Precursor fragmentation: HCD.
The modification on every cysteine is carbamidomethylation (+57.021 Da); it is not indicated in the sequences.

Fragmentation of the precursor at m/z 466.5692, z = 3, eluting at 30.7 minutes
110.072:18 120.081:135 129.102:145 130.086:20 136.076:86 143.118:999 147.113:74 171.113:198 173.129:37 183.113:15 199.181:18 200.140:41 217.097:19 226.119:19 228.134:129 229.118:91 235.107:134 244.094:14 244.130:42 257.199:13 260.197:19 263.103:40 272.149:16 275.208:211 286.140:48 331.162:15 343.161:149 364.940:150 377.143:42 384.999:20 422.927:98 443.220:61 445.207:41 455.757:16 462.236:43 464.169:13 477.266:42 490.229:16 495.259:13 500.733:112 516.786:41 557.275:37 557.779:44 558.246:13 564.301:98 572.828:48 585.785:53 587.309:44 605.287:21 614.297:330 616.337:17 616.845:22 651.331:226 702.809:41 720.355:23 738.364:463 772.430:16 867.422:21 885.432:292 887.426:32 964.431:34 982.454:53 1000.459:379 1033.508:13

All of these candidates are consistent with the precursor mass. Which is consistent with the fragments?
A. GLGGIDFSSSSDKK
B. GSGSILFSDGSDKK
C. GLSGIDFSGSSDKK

(A)

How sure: secure
Peak labels: 147.113 -> y1+, 275.208 -> y2+, 477.266 -> y4+, 564.301 -> y5+, 651.331 -> y6+, 738.364 -> y7+, 885.432 -> y8+, 443.220 -> y8++, 1000.459 -> y9+, 500.733 -> y9++, 557.275 -> y10++, 585.785 -> y11++, 614.297 -> y12++, 171.113 -> b2+, 228.134 -> b3+, 129.102 -> y1-H2O+, 130.086 -> y1-NH3+, 257.199 -> y2-H2O+, 720.355 -> y7-H2O+, 867.422 -> y8-H2O+, 982.454 -> y9-H2O+, 605.287 -> y12-H2O++, 495.259 -> b6-H2O+, 143.118 -> a2+, 200.140 -> a3+, 217.097 -> int FS-H2O, 229.118 -> int ID, 235.107 -> int FS, 244.130 -> int DK, 263.103 -> int DF, 286.140 -> int GID, 331.162 -> int SDK, 343.161 -> int GGID, 120.081 -> Imm-F, 557.779 -> y10++ isotope